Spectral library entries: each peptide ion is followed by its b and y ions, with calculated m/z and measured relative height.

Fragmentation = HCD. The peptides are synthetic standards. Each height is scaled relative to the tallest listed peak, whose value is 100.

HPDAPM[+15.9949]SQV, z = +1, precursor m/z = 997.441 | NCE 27
235.119	16 <b2+>
421.183	49 <b4+>
577.265	100 <y5+>
648.302	52 <y6+>
763.329	17 <y7+>
860.382	92 <y8+>
880.362	21 <b8+>

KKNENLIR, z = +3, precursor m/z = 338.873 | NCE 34
129.102	50 <b2++>
175.119	100 <y1+>
186.124	2 <b3++>
288.203	46 <y2+>
307.666	1 <b5++>
401.287	2 <y3+>
420.751	1 <b7++>
515.330	10 <y4+>
614.326	27 <b5+>
727.410	7 <b6+>

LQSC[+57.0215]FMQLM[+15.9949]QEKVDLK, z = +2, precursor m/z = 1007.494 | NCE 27
147.113	24 <y1+>
242.150	47 <b2+>
260.197	92 <y2+>
329.182	16 <b3+>
375.224	53 <y3+>
474.292	19 <y4+>
602.387	26 <y5+>
767.321	11 <b6+>
843.407	39 <y13++>
859.488	16 <y7+>
877.899	21 <b14++>
886.923	100 <y14++>
895.380	12 <b7+>
934.441	11 <b15++>
950.952	24 <y15++>
1006.524	47 <y8+>
1119.608	35 <y9+>
1155.500	11 <b9+>
1247.666	14 <y10+>
1378.707	47 <y11+>
1525.775	14 <y12+>
1639.764	19 <b13+>
1754.791	55 <b14+>
1772.838	31 <y14+>